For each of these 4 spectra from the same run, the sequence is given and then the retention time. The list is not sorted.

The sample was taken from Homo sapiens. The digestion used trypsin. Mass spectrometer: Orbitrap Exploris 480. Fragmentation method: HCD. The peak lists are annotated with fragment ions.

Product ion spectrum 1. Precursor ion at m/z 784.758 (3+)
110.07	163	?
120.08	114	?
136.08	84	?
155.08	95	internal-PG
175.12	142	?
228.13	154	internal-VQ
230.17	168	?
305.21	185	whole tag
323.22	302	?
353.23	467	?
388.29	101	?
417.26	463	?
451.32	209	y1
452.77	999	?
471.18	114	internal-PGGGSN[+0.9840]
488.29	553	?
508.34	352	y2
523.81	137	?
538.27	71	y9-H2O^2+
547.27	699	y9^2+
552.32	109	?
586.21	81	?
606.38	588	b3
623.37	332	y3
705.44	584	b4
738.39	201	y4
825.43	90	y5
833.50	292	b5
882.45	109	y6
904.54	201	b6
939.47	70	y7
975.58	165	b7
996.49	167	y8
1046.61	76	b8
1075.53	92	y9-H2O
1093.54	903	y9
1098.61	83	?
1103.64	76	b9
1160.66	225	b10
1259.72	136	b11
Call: [+304.2071]-TSIVQAAAGGVPGGGSN[+0.9840]N[+0.9840]GK[+304.2071]
Chance of being right: 0.99
RT (min): 73.3

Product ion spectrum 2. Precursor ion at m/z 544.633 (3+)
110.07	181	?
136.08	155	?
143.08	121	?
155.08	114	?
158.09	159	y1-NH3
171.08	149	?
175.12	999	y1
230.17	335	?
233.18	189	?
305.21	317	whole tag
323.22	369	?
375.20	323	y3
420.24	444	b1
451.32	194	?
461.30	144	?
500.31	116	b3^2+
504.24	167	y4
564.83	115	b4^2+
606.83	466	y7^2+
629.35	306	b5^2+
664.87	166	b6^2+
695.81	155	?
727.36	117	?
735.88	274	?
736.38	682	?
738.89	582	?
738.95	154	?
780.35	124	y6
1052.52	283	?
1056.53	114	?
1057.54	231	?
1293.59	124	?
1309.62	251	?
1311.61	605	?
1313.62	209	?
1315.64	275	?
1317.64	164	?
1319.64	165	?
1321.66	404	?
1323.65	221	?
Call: [+304.2071]-N[+0.9840]K[+304.2071]FEEAER
Chance of being right: 0.99
RT (min): 40.2

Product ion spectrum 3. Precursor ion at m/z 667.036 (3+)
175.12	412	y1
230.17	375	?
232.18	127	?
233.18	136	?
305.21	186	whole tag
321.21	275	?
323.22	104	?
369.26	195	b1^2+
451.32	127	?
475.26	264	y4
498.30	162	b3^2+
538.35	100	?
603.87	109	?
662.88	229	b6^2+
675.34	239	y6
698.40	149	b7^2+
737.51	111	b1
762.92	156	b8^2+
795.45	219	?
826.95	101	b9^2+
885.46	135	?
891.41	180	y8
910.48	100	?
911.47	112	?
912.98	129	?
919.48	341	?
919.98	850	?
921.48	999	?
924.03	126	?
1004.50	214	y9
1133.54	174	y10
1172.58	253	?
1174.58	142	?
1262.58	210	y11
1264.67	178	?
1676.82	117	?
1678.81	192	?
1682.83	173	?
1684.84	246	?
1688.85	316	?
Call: [+304.2071]-K[+304.2071]Q[+0.9840]ELSEAEQATR
Chance of being right: 0.99
RT (min): 47.5

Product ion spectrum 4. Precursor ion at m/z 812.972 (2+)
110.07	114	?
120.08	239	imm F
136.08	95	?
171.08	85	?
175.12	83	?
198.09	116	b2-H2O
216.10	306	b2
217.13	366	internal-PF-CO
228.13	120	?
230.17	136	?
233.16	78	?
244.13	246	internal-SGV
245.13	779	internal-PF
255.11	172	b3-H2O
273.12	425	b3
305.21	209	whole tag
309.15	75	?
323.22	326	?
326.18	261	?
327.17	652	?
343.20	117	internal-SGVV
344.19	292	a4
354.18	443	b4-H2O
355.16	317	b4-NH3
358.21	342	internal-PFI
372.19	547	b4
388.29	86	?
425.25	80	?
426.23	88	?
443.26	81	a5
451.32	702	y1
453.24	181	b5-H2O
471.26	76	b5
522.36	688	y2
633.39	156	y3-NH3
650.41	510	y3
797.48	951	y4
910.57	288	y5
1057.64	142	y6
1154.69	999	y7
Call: QSGVVPFIFQAK[+304.2071]
Chance of being right: 0.99
RT (min): 91.8